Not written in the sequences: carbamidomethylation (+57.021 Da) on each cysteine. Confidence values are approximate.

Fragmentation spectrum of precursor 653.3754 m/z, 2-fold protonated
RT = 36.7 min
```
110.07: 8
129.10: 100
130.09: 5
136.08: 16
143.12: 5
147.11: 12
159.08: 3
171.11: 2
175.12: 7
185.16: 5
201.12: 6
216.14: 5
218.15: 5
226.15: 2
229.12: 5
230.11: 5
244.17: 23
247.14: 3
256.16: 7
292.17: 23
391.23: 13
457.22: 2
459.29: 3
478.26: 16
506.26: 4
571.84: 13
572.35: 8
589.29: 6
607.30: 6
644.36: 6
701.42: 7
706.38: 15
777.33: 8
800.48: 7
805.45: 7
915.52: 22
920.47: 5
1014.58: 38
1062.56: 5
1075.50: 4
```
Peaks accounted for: {"y1-18": 129.10, "y9": 1014.58, "y2": 244.17, "b2": 292.17, "y8": 915.52, "Y immonium": 136.08, "a4": 478.26, "y10^2": 571.84, "b3": 391.23, "y1": 147.11, "y7": 800.48, "y6": 701.42, "LS internal": 201.12, "precursor-18^2": 644.36, "y1-17": 130.09, "SK internal": 216.14, "VE internal": 229.12, "b4": 506.26, "y4": 459.29, "y2-18": 226.15}
Proposed peptides:
1) YKVDVELSKPK: 99%
Formula: C60H100N14O18; Theoretical neutral mass: 1304.7340 Da; Precursor error: +1.7 ppm; Cleavages seen: 8 of 10; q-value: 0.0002

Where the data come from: Enzyme: trypsin.